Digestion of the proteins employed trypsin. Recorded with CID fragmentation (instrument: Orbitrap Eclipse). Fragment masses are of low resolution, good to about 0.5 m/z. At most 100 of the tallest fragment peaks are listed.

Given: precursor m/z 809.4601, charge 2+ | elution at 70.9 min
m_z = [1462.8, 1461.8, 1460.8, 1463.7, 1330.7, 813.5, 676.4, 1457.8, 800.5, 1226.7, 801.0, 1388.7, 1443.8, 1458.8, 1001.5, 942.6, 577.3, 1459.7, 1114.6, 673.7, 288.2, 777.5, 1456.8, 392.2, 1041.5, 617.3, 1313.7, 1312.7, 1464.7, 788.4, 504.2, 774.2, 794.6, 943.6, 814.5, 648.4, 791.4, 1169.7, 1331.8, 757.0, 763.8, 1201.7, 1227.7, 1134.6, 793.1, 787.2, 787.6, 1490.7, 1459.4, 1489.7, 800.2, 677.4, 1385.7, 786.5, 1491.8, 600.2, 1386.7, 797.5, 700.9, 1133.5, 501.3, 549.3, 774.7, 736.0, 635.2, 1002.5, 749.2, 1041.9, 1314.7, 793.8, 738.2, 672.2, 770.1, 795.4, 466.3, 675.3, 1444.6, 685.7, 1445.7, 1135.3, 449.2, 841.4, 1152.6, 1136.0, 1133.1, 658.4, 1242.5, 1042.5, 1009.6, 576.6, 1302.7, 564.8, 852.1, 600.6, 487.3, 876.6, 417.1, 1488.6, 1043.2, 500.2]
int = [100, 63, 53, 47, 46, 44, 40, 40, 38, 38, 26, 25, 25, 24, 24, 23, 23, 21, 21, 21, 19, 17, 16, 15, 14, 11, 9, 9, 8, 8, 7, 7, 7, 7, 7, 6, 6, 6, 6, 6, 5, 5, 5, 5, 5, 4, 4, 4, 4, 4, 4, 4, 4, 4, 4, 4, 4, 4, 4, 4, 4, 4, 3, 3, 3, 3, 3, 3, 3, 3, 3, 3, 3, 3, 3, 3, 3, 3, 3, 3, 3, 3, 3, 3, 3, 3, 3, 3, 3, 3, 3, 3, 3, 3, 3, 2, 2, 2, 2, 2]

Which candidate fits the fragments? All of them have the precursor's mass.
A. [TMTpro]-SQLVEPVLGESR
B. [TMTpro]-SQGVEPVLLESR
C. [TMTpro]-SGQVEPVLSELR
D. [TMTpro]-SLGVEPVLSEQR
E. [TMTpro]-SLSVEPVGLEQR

Answer: C

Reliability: 99%
Fragment matches:
288.2  y2
392.2  b1
449.2  b2
487.3  y4-NH3
504.2  y4
549.3  a3
577.3  b3
617.3  y5
648.4  a4
658.4  b4-H2O
676.4  b4
677.4  b4 isotope
777.5  a5
788.4  b5-NH3
800.5  precursor-H2O 2+
813.5  y7
814.5  y7 isotope
942.6  y8
943.6  y8 isotope
1001.5  b7
1002.5  b7 isotope
1041.5  y9
1114.6  b8
1152.6  y10-NH3
1169.7  y10
1201.7  b9
1226.7  y11
1227.7  y11 isotope
1302.7  a10
1312.7  b10-H2O
1313.7  b10-NH3
1314.7  b10-NH3 isotope
1330.7  b10
1331.8  b10 isotope
1443.8  b11
1444.6  b11 isotope